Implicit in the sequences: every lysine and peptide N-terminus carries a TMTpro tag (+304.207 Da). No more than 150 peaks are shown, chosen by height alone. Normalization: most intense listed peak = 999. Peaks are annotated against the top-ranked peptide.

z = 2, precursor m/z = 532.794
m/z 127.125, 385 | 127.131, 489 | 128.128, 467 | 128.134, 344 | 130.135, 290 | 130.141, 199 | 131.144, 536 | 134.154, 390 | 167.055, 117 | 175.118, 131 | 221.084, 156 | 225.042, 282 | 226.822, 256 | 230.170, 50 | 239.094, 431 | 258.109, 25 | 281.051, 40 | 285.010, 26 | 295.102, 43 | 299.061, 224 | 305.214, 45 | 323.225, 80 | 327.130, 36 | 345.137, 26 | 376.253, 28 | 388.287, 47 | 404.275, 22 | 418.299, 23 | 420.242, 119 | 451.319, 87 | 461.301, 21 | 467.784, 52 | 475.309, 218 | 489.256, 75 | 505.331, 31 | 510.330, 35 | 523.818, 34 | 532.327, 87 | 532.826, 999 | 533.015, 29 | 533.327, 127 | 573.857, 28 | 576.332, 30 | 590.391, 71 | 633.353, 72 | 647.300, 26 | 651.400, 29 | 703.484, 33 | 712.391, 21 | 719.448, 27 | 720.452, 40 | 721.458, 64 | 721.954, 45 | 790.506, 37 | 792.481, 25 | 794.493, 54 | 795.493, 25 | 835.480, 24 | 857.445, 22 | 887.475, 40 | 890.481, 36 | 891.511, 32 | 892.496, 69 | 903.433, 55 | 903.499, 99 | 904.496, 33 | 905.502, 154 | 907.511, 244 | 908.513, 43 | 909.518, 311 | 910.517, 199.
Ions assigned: y1 +R (175.118); y4 +GWA (489.256); b1 +A (376.253); b3 +AE (576.332); b4 +G (633.353); b6 +WA (890.481); tag ion (305.214); reporter ion (127.125); reporter ion (127.131); reporter ion (128.128); reporter ion (128.134); reporter ion (130.135); reporter ion (130.141); reporter ion (131.144); reporter ion (134.154)
Best hit: AAEGWAR - highly likely, 85%; or something unlisted - less likely, 15%
Matched intensity: 39% | Bonds covered: 4 of 6 | Observed mass: 1063.573 Da | Order not fixed by the main ion series: A2-E3, W5-A6

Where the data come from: Cleavage enzyme: trypsin. MS/MS acquired on Orbitrap Fusion Lumos.